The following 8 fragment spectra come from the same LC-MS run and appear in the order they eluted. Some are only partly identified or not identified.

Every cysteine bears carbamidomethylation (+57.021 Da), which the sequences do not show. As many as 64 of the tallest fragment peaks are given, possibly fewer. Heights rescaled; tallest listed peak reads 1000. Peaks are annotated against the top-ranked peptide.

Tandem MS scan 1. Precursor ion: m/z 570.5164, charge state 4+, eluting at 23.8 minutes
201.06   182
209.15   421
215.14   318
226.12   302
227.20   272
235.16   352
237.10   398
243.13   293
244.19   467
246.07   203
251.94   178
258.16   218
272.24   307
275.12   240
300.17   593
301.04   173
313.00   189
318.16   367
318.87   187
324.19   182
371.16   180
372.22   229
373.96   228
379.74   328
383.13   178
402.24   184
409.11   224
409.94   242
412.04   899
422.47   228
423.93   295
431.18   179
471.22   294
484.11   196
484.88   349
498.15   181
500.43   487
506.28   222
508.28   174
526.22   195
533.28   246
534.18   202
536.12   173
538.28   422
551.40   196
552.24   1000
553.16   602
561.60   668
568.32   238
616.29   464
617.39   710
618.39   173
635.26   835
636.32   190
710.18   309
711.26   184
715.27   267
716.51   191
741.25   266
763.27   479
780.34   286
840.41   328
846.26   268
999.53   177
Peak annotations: y3 = 409.11; y4 = 538.28; y5 = 635.26; y5^2+ = 318.16; y6 = 763.27; y8 = 999.53; y9^3+ = 379.74; y10^2+ = 617.39; y10^3+ = 412.04; b2 = 246.07; b5 = 568.32; y5 isotope = 636.32
ID: MNAHNTFDDPHHVKPESFR
Estimated confidence: high
PTMs: none
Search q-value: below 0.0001
Observed mass: 2278.036 Da

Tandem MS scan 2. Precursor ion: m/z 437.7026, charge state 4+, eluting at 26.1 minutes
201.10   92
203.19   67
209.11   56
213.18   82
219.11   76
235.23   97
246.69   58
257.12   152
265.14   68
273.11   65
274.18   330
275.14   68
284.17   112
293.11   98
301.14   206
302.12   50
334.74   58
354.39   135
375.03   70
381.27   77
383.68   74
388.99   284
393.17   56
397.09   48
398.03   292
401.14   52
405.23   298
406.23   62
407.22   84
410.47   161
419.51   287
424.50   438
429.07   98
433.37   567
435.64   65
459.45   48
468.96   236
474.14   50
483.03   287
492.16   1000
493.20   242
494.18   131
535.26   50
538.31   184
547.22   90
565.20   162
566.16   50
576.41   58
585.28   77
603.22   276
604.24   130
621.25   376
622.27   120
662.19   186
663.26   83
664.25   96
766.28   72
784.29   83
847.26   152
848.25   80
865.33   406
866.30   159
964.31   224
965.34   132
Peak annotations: y2 = 274.18; y3 = 405.23; y3^2+ = 203.19; y4 = 492.16; y4^2+ = 246.69; y5 = 621.25; y6 = 784.29; b2 = 301.14; b4 = 535.26; b6^2+ = 354.39; b8 = 865.33; b9 = 964.31; y2-NH3 = 257.12; y5-H2O = 603.22; y6-H2O = 766.28; a2 = 273.11; b3 or b7^2+ = 398.03; y3 isotope = 406.23; y4 isotope = 493.20; y5 isotope = 622.27; b8 isotope = 866.30; b9 isotope = 965.34
ID: YHPHGDSAVYESMVR
Estimated confidence: high
PTMs: none
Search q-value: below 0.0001
Observed mass: 1746.781 Da

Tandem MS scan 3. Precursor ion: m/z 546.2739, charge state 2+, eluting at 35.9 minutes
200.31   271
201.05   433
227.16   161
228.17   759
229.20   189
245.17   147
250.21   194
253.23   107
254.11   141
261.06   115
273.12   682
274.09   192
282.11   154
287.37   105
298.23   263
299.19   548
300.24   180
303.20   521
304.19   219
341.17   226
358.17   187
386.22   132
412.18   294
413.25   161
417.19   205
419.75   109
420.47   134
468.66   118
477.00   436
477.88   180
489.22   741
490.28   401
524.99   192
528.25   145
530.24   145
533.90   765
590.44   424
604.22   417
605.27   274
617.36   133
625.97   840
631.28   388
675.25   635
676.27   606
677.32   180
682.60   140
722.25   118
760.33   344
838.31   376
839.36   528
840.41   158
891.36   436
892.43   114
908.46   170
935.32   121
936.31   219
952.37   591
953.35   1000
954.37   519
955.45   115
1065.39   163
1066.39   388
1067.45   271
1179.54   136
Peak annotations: y3 = 417.19; y4 = 530.24; y5 = 631.28; y6 = 760.33; y7 = 891.36; b2 = 201.05; b6 = 675.25; y7 isotope = 892.43
ID: AEMETLLER
Estimated confidence: fairly high
PTMs: none
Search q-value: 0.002
Observed mass: 1090.533 Da

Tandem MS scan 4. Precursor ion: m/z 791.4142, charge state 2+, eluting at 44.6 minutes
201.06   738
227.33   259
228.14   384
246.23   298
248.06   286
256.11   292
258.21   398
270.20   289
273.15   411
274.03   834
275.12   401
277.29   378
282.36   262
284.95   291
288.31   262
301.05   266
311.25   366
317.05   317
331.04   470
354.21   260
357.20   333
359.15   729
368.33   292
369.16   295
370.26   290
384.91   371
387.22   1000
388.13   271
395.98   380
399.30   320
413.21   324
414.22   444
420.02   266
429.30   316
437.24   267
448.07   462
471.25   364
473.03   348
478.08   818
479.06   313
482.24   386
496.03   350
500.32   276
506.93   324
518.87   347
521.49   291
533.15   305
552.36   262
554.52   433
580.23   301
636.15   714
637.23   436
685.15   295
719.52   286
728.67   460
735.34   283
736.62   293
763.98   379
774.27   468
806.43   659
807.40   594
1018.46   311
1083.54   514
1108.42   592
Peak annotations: y4 = 478.08; y6 = 636.15; y7 = 735.34; y7^2+ = 368.33; y8 = 806.43; b3 = 274.03; b4 = 387.22; b5 = 500.32; b3-H2O = 256.11; b4-H2O = 369.16; b5-H2O = 482.24; a3 = 246.23; b4 isotope = 388.13; y4 isotope = 479.06
ID: ASDIIYIAVGTPM(ox)SK
Estimated confidence: high
PTMs: oxidation on M13
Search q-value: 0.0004
Observed mass: 1580.814 Da

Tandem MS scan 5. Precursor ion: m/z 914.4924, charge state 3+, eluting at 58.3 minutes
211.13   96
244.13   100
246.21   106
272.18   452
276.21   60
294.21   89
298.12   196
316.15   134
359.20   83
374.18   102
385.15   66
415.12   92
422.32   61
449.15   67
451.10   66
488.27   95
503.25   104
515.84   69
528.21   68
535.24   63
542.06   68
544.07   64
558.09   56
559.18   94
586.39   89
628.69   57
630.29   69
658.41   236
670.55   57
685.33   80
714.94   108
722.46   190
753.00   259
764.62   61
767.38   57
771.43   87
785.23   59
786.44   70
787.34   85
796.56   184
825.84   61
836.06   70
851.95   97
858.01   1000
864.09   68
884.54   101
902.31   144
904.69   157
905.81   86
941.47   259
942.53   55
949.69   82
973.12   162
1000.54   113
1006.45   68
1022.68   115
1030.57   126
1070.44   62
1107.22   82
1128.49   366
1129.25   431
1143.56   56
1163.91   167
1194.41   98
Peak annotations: y2 = 246.21; y3 = 359.20; y4 = 488.27; y5 = 559.18; y6 = 658.41; y7 = 787.34; y8 = 902.31; y9 = 1030.57; y9^2+ = 515.84; y10 = 1143.56; y14^2+ = 786.44; y15^2+ = 836.06; y16^2+ = 904.69; y17^2+ = 973.12; y18^2+ = 1022.68; y20^2+ = 1128.49; y20^3+ = 753.00; y21^2+ = 1194.41; y21^3+ = 796.56; y23^3+ = 858.01; y8-H2O = 884.54
ID: AVPSMPDVHHVSLDLLKDEVAELVK
Estimated confidence: high
PTMs: none
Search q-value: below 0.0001
Observed mass: 2740.455 Da

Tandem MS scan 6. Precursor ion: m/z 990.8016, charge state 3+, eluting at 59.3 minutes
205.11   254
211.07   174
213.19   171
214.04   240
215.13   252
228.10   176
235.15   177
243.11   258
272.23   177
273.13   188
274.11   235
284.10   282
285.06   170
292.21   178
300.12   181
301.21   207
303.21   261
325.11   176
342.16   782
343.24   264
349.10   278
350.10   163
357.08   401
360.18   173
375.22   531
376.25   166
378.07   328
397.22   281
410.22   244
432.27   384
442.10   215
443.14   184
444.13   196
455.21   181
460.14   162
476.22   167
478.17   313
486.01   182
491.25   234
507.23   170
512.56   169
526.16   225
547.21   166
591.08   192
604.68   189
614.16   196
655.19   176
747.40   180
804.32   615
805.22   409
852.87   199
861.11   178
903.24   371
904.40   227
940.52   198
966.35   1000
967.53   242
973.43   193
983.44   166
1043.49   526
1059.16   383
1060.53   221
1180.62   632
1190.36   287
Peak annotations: y2 = 303.21; y3 = 432.27; y4 = 547.21; y6 = 747.40; y7 = 804.32; y14^3+ = 512.56; y15^2+ = 861.11; y17^2+ = 966.35; y18^2+ = 1059.16; b2 = 205.11; b3 = 292.21; b4-H2O = 375.22; b3-H2O or y4^2+ = 274.11; b4-H2O isotope = 376.25; y7 isotope = 805.22
ID: FGSTISFNWPLWEEGGMQVGAEDEKR
Estimated confidence: fairly high
PTMs: none
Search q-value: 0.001
Observed mass: 2969.383 Da

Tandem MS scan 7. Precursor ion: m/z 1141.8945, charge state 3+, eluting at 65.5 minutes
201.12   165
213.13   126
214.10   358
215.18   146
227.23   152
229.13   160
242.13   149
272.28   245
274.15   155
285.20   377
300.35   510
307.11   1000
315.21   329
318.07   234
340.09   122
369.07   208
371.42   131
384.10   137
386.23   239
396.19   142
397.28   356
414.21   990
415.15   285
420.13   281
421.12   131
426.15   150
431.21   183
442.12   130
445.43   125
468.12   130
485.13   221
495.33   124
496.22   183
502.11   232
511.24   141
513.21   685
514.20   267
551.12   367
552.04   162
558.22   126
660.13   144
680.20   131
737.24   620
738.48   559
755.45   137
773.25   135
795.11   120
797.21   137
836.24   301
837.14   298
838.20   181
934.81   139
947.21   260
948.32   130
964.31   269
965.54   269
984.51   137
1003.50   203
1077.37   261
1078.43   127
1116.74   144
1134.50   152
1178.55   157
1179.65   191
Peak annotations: y2 = 307.11; y3 = 420.13; y4 = 551.12; y5 = 680.20; y6 = 737.24; y6^2+ = 369.07; y7 = 836.24; y8 = 964.31; y9 = 1077.37; y10 = 1178.55; b2 = 214.10; b3 = 285.20; b4 = 414.21; b5 = 513.21; b4-H2O = 396.19; b5-NH3 = 496.22; b4 isotope = 415.15; b5 isotope = 514.20; y4 isotope = 552.04; y9 isotope = 1078.43
ID: VNAEVPSSFTGTITELVGEEGQTLQVGEMICK
Estimated confidence: fairly high
PTMs: only the fixed ones
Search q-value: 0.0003
Observed mass: 3422.662 Da

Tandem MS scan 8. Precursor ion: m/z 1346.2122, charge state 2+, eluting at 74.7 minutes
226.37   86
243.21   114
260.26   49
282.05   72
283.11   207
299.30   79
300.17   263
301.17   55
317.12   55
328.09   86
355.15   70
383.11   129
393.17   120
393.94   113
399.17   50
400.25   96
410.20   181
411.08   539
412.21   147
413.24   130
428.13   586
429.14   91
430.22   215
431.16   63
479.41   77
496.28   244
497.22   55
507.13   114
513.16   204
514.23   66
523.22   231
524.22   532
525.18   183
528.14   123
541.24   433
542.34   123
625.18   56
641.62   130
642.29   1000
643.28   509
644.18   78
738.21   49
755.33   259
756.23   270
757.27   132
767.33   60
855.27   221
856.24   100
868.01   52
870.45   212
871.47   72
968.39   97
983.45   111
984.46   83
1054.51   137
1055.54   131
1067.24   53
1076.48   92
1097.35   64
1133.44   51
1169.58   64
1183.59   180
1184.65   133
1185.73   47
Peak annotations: y2 = 260.26; y4 = 430.22; y6 = 642.29; y7 = 755.33; y8 = 870.45; y9 = 983.45; y10 = 1054.51; y11 = 1183.59; y20^2+ = 1076.48; b3 = 300.17; b4 = 428.13; b5 = 541.24; b7 = 767.33; y3-H2O = 355.15; y16-H2O^2+ = 868.01; b3-H2O = 282.05; b3-NH3 = 283.11; b4-H2O = 410.20; b4-NH3 = 411.08; b5-H2O = 523.22; b5-NH3 = 524.22; a5 = 513.16; y2-NH3 or b2 = 243.21; b4 isotope = 429.14; y4 isotope = 431.16; b5-NH3 isotope = 525.18; b5 isotope = 542.34; y6 isotope = 643.28; y8 isotope = 871.47; y9 isotope = 984.46; y11 isotope = 1184.65
ID: QNGQIPETAEDLVIEAIDIPDGLLK
Estimated confidence: low
Close rivals: QNGQIPETAEDLVIEAIDLPDGLLK (low)
I/L variants: identical fragment masses.
Observed mass: 2690.410 Da

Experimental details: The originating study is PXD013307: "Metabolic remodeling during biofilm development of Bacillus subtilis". The biological material was derived from Bacillus subtilis subsp. subtilis NCIB 3610 = ATCC 6051 = DSM 10. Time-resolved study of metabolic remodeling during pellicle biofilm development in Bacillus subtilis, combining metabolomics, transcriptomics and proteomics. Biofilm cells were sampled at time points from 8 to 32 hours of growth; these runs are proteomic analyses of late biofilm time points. Conditions of this sample: strain: NCIB 3610; material: pellicle biofilm cells; time: 32 h. Digestion protease: trypsin. Fragmentation type: HCD. Fragment tolerance: 0.5 m/z.